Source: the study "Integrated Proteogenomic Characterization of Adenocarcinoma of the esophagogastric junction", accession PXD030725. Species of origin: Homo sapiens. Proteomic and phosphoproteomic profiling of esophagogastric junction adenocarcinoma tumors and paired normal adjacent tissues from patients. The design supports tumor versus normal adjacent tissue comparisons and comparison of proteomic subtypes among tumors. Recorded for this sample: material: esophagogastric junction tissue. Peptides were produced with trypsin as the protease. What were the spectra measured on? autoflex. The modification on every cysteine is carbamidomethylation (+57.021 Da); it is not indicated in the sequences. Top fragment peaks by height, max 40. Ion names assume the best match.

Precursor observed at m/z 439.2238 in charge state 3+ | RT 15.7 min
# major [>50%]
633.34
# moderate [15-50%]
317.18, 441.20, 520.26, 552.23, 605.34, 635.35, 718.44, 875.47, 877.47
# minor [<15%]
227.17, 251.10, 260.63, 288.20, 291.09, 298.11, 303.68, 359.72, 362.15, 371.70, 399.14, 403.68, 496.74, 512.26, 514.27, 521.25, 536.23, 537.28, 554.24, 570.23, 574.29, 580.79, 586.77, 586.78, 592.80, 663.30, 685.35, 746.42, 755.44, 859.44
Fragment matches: none
Best hit: unknown
Observed mass: 1314.650 Da